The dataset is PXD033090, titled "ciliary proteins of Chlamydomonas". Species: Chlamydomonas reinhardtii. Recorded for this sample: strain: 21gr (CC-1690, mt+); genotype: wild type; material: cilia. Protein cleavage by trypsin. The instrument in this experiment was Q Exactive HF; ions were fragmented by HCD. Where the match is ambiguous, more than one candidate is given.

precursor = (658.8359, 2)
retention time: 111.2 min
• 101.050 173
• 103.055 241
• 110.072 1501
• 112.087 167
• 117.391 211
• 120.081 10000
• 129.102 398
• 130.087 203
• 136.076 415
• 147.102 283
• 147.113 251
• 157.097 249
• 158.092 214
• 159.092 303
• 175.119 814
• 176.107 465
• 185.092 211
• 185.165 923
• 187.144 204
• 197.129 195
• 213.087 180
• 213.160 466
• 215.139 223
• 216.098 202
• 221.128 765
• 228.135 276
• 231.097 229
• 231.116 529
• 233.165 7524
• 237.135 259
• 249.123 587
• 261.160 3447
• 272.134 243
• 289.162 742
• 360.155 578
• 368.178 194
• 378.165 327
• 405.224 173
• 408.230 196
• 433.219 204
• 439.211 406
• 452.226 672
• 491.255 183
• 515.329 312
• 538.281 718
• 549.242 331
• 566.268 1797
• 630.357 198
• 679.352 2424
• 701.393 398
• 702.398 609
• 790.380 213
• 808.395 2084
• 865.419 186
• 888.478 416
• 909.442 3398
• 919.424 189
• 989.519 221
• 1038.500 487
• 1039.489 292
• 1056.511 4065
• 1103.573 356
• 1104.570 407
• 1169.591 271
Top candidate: FLFTEINYGGR
Posterior probability: 0.99
Elemental formula: C62H89N15O17 | Calculated mass: 1315.6561 Da | Error: +0.9 ppm | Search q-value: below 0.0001 | From protein: Uncharacterized protein (CHLRE_09g392282v5, A0A2K3DE97) | Position in protein: 3762-3772
Explained peaks: 112.09 [R-NH3 immonium]; 120.08 [F immonium]; 136.08 [Y immonium]; 158.09 [y1-NH3]; 175.12 [y1]; 213.09 [TE-H2O internal]; 221.13 [FT-CO internal]; 228.14 [IN internal]; 231.10 [TE internal]; 233.17 [a2]; 249.12 [FT internal]; 261.16 [b2]; 272.13 [y3-NH3]; 289.16 [y3]; 360.16 [FTE-H2O internal]; 378.17 [FTE internal]; 408.23 [b3]; 452.23 [y4]; 549.24 [y5-NH3]; 566.27 [y5]; 679.35 [y6]; 790.38 [y7-H2O]; 808.40 [y7]; 909.44 [y8]; 1038.50 [y9-H2O]; 1039.49 [y9-NH3]; 1056.51 [y9]; 1169.59 [y10]